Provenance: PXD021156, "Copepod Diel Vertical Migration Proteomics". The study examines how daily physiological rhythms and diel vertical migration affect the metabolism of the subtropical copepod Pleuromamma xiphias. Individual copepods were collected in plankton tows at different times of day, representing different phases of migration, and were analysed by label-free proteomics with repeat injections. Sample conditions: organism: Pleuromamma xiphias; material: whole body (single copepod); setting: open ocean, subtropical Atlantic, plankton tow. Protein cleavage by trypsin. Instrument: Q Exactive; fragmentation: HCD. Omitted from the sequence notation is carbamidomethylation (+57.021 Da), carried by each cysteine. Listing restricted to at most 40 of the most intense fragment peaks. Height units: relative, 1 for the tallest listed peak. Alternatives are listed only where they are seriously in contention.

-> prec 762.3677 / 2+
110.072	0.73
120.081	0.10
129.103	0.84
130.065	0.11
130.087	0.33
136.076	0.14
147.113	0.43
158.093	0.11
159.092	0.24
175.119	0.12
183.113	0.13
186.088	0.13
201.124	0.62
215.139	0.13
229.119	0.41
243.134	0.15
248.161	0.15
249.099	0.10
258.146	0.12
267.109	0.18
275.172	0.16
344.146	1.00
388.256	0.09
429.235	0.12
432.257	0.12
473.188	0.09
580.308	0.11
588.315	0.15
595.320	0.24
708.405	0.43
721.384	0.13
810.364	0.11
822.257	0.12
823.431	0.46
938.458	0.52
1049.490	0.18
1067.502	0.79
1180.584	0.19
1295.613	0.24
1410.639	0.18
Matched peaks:
344.15 → b(3)
129.10 → y(1)-H2O
1067.50 → y(8)
201.12 → a(2)
938.46 → y(7)
823.43 → y(6)
147.11 → y(1)
708.41 → y(5)
229.12 → b(2)
130.09 → y(1)-NH3
1295.61 → y(10)
595.32 → y(4)
1180.58 → y(9)
1410.64 → y(11)
1049.49 → y(8)-H2O
243.13 → internal-IE
136.08 → imm Y
215.14 → internal-IE-CO
258.15 → y(2)-H2O
432.26 → y(3)
473.19 → internal-DDIE
Top candidate: IDDIEDDIYREK (confident, 99%)
PTMs: none; Error: +3.8 ppm; Explained intensity: 71%; Cleavages seen: 10 of 11; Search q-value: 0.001; Measured neutral mass: 1522.721 Da